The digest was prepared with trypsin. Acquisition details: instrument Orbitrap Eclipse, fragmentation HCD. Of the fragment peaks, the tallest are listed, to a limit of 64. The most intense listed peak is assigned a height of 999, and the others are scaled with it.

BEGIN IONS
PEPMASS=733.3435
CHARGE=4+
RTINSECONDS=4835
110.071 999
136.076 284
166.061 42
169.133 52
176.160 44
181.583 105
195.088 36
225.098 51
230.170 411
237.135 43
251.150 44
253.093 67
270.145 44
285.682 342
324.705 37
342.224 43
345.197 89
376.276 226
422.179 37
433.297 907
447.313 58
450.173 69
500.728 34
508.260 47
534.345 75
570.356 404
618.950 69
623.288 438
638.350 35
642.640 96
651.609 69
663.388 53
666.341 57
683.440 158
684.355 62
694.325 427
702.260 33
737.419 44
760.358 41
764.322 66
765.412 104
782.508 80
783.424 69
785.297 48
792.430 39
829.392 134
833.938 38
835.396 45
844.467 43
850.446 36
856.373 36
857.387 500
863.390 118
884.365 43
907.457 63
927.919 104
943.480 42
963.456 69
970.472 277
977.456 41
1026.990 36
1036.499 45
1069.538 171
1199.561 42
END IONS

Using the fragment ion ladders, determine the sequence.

Taking the precursor at m/z 733.3435 with its charge of 4+, we get a neutral mass of 2929.345 Da.

y series read C-terminus first; origin at water plus a proton (19.018):
y1 376.276: +357.258 = K(+229.16)
y2 433.297: +57.021 = G
y3 570.356: +137.059 = H
y4 683.440: +113.084 = L/I
y5 782.508: +99.068 = V
From the last y ion up to MH+: 2147.84 = residues not identified by this step

Here is the b series, read from the N-terminus and starting from a proton (1.007):
b1 345.197: +344.190 = D with the terminal +229.16
b2 508.260: +163.063 = Y
b3 623.288: +115.028 = D
b4 694.325: +71.037 = A
b5 857.387: +163.062 = Y
b6 970.472: +113.085 = L/I
b7 1069.538: +99.066 = V

From b 1069.538, y 782.508 and the neutral mass: 1079.31 = residues not identified by this step

That gives [TMT6plex]-DYDAYLV[1079.31]VLHGK[TMT6plex]; these steps do not settle the rest. Each L may be isoleucine.

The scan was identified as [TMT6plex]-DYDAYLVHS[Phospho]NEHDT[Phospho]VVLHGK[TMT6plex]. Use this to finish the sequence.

1079.31 = HS[Phospho]NEHDT[Phospho]V (calculated 1079.311)
The whole peptide comes to 2929.345 Da, against 2929.345 measured.

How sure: 0.99
Assigned peaks:
immonium H 110.071
y_2 433.297
b_5 857.387
b_3 623.288
b_4 694.325
whole tag 230.170
y_3 570.356
y_3(2+) 285.682
immonium Y 136.076
b_6 970.472
y_1 376.276
b_7 1069.538
y_4 683.440
a_5 829.392
b_1 345.197
y_5 782.508
internal HD 253.093
internal HD-CO 225.098
b_2 508.260
internal LH 251.150
y_4(2+) 342.224
internal VH 237.135
precursor(3+) 977.456
internal HG 195.088